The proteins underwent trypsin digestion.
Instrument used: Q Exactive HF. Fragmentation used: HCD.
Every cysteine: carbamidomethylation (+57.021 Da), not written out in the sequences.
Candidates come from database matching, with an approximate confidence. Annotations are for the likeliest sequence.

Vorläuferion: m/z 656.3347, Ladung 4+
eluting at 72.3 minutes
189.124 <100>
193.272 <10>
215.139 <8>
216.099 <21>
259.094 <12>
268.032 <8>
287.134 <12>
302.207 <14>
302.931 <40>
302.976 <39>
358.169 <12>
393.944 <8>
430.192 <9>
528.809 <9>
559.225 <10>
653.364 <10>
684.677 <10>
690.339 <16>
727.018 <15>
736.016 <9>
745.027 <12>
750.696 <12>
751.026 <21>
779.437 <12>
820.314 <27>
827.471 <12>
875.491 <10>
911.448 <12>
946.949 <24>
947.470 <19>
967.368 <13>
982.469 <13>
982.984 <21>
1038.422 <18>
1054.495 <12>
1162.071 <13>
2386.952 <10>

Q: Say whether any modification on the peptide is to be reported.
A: No.

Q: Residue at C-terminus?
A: L/I, that is, leucine or isoleucine.

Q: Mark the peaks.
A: 189.124 -> y2; 302.207 -> y3; 430.192 -> b4; 559.225 -> b5; 820.314 -> b7; 967.368 -> b8; 1038.422 -> b9; 911.448 -> b16++; 946.949 -> b17++; 982.469 -> b18++; 727.018 -> b20+++; 750.696 -> b21+++; 216.099 -> internal SQ; 259.094 -> internal EE; 287.134 -> internal ASQ; 358.169 -> internal AASQ; 751.026 -> b21+++ M+1

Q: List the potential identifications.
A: ADDKETCFAEEGKKLVAASQAALGL
Match confidence: 99%
Not ruled out: n/a